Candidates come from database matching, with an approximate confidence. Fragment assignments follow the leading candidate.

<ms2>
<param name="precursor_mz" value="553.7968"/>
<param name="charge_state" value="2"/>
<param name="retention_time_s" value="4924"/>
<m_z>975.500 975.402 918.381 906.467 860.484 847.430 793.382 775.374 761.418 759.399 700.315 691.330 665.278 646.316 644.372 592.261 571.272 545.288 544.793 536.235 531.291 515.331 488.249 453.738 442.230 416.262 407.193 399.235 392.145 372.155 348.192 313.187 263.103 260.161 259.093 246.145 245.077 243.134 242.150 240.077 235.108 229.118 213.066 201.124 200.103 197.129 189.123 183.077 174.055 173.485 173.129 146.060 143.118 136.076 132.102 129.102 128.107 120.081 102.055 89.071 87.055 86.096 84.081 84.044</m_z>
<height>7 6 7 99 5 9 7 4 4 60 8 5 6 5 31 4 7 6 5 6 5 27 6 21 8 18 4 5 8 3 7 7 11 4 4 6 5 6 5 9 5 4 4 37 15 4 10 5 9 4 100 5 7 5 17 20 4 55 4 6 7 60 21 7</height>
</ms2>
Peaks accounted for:
132.102: y1
260.161: y2
416.262: y3
515.331: y4
644.372: y5
759.399: y6
906.467: y7
453.738: y7 2+
201.124: b2
348.192: b3
592.261: b5
691.330: b6
847.430: b7
488.249: b8 2+
242.150: y2-H2O
243.134: y2-NH3
399.235: y3-NH3
173.129: a2
544.793: prec-H2O 2+
545.288: prec-NH3 2+
229.118: internal EV
235.108: internal FD-CO
245.077: internal DE
263.103: internal FD
392.145: internal FDE
84.044: Imm-E-H2O
86.096: Imm-L/I
102.055: Imm-E
120.081: Imm-F
Assignment: SLFDEVRQI
Certainty: confident
Mods: none
Calculated mass: 1105.5768 Da
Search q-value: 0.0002
Protein's organism: Homo sapiens

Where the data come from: This one is from Homo sapiens. Sample conditions: run type: fraction series; strain: SK-N-MC expressing HLA-A*02:01; material: cells; health: Ewing sarcoma; treatment: interferon gamma; dose: 100 IU/mL; time: 24 h; extract: HLA class I peptides (bb7.2 immunoprecipitation); fraction: 5. The experiment did not involve protease digestion of the sample. Which instrument and fragmentation? Orbitrap Fusion and HCD.